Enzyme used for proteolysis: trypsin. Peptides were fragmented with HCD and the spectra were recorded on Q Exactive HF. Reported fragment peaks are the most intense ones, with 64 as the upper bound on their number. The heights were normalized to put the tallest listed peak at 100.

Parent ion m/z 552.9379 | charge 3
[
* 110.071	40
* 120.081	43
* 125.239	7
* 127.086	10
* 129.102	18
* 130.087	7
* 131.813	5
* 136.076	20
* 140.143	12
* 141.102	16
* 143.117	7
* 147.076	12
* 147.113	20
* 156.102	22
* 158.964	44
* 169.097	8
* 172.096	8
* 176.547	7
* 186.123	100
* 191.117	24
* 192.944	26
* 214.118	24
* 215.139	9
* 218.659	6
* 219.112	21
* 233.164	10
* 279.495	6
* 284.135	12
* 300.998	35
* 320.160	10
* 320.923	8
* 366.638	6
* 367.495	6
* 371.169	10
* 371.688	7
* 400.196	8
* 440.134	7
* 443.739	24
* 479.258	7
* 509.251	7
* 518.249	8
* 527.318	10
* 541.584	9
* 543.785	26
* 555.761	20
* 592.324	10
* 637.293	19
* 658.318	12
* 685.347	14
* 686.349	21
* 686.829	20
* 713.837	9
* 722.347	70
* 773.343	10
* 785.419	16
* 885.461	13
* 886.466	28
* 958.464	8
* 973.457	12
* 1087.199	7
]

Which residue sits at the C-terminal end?
Residue: glutamine (Q).

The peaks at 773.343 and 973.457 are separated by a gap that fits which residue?
The gap equals 200.114 and corresponds to lysine (K) with lactylation, which has a residue mass of 200.116.

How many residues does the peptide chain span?
Residue count: 14.

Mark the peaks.
110.07 is Imm-H; 136.08 is Imm-Y; 147.08 is y1; 186.12 is a2; 214.12 is b2; 284.14 is y2; 371.17 is y3; 400.20 is internal VYH; 555.76 is y9 2+; 637.29 is y10 2+; 658.32 is y6; 686.83 is y11 2+; 713.84 is y12-NH3 2+; 722.35 is y12 2+; 773.34 is y7; 973.46 is y8

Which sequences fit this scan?
NVAVYHK[Lactyl]DSTVSHQ [90%]

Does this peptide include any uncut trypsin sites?
No.

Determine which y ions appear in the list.
y1, y2, y3, y6, y7, y8, y9, y10, y11 and y12.